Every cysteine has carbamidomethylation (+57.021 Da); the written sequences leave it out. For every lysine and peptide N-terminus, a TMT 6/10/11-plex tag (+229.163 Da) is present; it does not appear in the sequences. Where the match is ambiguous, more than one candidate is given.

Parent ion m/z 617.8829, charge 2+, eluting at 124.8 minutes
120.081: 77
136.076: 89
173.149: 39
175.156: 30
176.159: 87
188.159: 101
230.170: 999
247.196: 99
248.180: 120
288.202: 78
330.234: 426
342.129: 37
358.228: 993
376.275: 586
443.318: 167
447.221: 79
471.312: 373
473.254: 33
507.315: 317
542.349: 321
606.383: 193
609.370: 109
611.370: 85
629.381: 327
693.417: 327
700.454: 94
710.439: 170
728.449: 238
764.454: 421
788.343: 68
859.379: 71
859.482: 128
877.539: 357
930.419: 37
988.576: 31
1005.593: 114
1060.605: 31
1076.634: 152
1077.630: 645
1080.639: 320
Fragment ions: [(230.170, "cleaved tag"), (330.234, "a1"), (358.228, "b1"), (376.275, "y1"), (443.318, "a2"), (471.312, "b2"), (507.315, "y2"), (542.349, "b3"), (606.383, "y3"), (609.370, "precursor-17^2"), (611.370, "b4-18"), (629.381, "b4"), (693.417, "y4"), (700.454, "a5"), (710.439, "b5-18"), (728.449, "b5"), (764.454, "y5"), (859.482, "b6"), (877.539, "y6")]
Best candidate: QIASVMK
P(correct): 99%
Lower-ranked matches: n/a
Precursor error: -0.7 ppm
Bond coverage: 6 of 6
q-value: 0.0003
Taxon: Homo sapiens
Precursor neutral mass: 1233.751 Da
Residues whose order the peaks leave open: none

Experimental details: The sample was sourced from Homo sapiens. Recorded for this sample: material: lung tissue; clinical group: never-smoker lung adenocarcinoma without EGFR or ALK alteration; extract: tryptic peptides, high-pH reversed-phase fraction, global proteome; fraction: 18. Proteolysis: trypsin. MS2 spectra: HCD, acquired on Q Exactive.